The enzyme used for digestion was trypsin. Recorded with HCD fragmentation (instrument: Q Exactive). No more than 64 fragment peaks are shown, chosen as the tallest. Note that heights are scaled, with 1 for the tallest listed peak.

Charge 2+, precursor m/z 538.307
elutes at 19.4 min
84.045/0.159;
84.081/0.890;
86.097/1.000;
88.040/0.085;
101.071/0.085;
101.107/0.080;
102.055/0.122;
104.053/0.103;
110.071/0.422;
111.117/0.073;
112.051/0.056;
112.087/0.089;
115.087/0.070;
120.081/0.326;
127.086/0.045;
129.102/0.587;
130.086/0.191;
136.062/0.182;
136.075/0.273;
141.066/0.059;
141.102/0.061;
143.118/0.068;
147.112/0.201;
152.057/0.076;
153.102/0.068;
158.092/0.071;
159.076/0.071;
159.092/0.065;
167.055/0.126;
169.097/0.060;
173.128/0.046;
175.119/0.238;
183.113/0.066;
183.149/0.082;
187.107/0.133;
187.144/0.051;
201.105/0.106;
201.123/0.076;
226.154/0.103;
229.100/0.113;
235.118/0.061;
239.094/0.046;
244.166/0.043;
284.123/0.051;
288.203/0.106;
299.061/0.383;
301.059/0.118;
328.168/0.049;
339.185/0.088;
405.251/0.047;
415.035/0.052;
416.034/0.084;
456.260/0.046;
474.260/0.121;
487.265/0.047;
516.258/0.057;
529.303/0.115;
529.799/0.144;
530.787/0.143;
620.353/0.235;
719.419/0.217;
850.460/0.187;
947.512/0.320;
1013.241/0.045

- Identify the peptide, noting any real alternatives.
  KPMVGFIAGR
Conf.: secure, 99%

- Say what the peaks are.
  175.119 [y1], 620.353 [y6], 719.419 [y7], 850.460 [y8], 947.512 [y9], 474.260 [y9^2], 226.154 [b2], 456.260 [b4], 158.092 [y1-17], 339.185 [b3-18], 101.107 [a1], 529.303 [prec-18^2], 529.799 [prec-17^2], 328.168 [int(PMV)], 84.081 [immonium K-17], 86.097 [immonium L/I], 104.053 [immonium M], 112.087 [immonium R-17], 120.081 [immonium F]

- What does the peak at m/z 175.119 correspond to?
  m/z 175.119 represents y1, namely the last residue (R), charge 1+.

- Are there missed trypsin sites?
  Zero missed sites.